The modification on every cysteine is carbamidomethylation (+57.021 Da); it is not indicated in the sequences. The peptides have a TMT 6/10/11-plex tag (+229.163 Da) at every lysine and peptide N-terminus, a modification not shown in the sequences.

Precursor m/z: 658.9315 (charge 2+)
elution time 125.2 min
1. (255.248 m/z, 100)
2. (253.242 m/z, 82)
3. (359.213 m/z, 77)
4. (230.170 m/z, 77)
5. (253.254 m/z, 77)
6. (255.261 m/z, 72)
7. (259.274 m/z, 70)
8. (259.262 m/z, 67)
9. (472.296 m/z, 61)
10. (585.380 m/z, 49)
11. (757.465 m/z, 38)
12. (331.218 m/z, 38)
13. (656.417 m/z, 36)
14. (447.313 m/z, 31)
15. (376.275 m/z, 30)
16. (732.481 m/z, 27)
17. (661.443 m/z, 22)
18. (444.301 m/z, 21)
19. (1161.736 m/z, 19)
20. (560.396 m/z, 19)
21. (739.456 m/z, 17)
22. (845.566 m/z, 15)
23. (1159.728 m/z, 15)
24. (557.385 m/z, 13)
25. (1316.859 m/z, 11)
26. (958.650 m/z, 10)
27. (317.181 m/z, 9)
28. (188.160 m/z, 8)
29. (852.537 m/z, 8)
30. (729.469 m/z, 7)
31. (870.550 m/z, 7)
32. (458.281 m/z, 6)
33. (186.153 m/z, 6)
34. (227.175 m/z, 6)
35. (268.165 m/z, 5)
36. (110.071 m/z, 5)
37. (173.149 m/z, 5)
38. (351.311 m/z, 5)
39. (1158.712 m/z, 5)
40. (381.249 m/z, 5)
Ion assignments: y1 +K 376.275, y2 +A 447.313, y3 +I 560.396, y4 +T 661.443, y5 +A 732.481, y6 +L 845.566, y7 +L 958.650, b1 +E 359.213, b2 +L 472.296, b3 +L 585.380, b4 +A 656.417, b5 +T 757.465, b6 +I 870.550, b5-H2O 739.456, b6-H2O 852.537, a1 331.218, a2 444.301, a3 557.385, a5 729.469, prec 1316.859, internal LL 227.175, tag ion 230.170
Match: ELLATIAK
Confidence in the match: 0.99
PTMs: only the fixed ones
Formula: C55[13C]8H111N11[15N]2O16
Error: +0.3 ppm
Intensity explained: 53%
Cleavages seen: 7 of 7
Protein match: ATP synthase subunit alpha (MGAL_10B056553, A0A8B6CRC1)
Protein's organism: Mytilus galloprovincialis
Observed mass: 1315.848 Da
Residues whose order the peaks leave open: none

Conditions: Material from Mytilus galloprovincialis was analysed. Sample conditions: material: oocytes; multiplexed conditions: seawater control, DMSO 1.5 M, ethylene glycol 1.5 M, each cryoprotectant with flash freezing or monitored slow freezing; fraction: 7. The digest was prepared with trypsin. Mass spectrometer: LTQ Orbitrap Elite.